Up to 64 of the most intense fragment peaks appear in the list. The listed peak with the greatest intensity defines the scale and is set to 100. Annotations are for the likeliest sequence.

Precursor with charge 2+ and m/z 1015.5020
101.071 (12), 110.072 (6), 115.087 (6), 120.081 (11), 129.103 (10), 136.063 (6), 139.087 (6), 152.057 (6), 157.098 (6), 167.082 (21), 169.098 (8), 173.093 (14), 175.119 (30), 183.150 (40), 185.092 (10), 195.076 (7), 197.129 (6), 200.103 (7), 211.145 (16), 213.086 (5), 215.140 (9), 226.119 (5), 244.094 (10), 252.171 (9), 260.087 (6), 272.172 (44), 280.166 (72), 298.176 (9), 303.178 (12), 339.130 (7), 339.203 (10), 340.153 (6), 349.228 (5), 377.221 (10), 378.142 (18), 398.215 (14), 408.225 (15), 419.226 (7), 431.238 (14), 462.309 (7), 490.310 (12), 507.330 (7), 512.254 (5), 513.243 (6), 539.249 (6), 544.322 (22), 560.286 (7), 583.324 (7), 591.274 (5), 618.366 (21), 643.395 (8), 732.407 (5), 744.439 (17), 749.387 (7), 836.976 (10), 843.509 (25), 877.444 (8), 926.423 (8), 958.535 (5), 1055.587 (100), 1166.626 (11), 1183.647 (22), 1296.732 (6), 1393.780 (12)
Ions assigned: [(175.119, "y1 +R"), (303.178, "y2 +Q"), (431.238, "y3 +Q"), (544.322, "y4 +L"), (643.395, "y5 +V"), (744.439, "y6 +T"), (843.509, "y7 +V"), (958.535, "y8 +D"), (1055.587, "y9 +P"), (1183.647, "y10 +Q"), (1296.732, "y11 +I"), (1393.780, "y12 +P"), (260.087, "b3 +DGS"), (1166.626, "y10-17"), (583.324, "y10-18(2+)"), (836.976, "y15-98(2+)"), (339.130, "b4-18"), (539.249, "b6-98"), (749.387, "b8-98"), (877.444, "b9-98"), (280.166, "internal-SPI-18"), (298.176, "internal-SPI"), (339.203, "internal-PIQ"), (378.142, "internal-PIS[Phospho]"), (101.071, "imm. Q")]
First choice: DGSPIS[Phospho]PIQPDVTVLQQR [firm]
Elemental formula: C84H141N24O32P
Mass error: +0.6 ppm
Explained intensity: 53%
Bond coverage: 13 of 17
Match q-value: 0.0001
Organism: Neurospora crassa

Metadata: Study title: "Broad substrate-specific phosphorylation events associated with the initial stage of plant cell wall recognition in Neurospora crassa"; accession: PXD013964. The sample was obtained from Neurospora crassa. Recorded for this sample: strain: FGSC 2489; genotype: wild type; medium: Vogel's salts, pre-grown on 2% sucrose; treatment: glucomannodextrins; dose: 2 mM; time: 2 minute; extract: IMAC phosphopeptide enrichment. Digested with trypsin. Which instrument? Q Exactive.